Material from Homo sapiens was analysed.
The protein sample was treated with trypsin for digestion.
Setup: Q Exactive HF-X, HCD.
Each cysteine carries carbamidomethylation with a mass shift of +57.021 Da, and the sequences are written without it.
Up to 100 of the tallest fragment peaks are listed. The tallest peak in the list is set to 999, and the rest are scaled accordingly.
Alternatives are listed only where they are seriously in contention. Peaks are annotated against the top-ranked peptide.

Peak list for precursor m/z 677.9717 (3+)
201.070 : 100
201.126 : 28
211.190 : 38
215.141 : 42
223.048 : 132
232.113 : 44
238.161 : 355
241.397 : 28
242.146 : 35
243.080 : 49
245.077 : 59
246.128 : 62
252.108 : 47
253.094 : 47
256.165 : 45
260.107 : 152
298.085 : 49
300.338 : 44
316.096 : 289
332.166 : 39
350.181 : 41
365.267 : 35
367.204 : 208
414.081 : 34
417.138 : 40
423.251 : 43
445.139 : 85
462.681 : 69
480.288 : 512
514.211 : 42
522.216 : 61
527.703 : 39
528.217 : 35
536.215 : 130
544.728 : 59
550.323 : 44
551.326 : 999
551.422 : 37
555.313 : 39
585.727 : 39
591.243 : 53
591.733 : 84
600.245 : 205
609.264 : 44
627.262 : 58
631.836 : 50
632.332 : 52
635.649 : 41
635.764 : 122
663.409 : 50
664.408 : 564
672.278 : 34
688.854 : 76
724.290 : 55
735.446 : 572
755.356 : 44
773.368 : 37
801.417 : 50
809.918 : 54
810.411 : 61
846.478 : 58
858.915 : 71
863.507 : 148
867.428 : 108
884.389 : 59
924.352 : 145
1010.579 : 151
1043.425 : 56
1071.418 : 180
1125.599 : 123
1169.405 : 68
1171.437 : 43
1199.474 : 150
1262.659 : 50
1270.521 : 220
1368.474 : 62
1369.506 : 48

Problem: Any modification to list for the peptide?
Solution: Yes, the peptide is modified: phosphorylation on S1 and a heavy SILAC label on R17.

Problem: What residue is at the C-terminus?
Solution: Arginine, written R.

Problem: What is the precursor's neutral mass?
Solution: (m/z − 1.00728) × 3 = 2030.893 Da.

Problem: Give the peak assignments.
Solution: {"y2": 238.161, "y3": 367.204, "y4": 480.288, "y5": 551.326, "y6": 664.408, "y7": 735.446, "y8": 863.507, "y9": 1010.579, "y10": 1125.599, "y11": 1262.659, "y11²⁺": 631.836, "y12²⁺": 688.854, "y14²⁺": 809.918, "y15²⁺": 867.428, "b9": 1169.405, "y3-NH3": 350.181, "y8-NH3": 846.478, "y8-H2O²⁺": 423.251, "y15-NH3²⁺": 858.915, "b2-H3PO4": 201.070, "b3-H3PO4": 316.096, "b4-H3PO4": 445.139, "b8-H3PO4": 924.352, "b8-H3PO4²⁺": 462.681, "b9-H3PO4": 1071.418, "b9-H3PO4²⁺": 536.215, "b10-H3PO4": 1199.474, "b10-H3PO4²⁺": 600.245, "b11-H3PO4": 1270.521, "b11-H3PO4²⁺": 635.764, "internal DE": 245.077, "internal NH": 252.108, "internal HD": 253.094, "internal ALA": 256.165, "internal HDFQ": 528.217, "y11²⁺ M+1": 632.332}

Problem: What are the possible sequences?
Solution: S[+79.9663]MDELNHDFQALALEGR[+6.0201]
Est. probability: 0.99

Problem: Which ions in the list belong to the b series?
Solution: b9.

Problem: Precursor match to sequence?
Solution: By calculation the m/z is 677.9694, which means an error of +3.4 ppm.

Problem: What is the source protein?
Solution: Pumilio homolog 1 (PUM1, Q14671), residues 124 to 140.

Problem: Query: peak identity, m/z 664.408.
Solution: The ion observed at m/z 664.408 is y6. It represents the last 6 residues (LALEGR), charge 1+.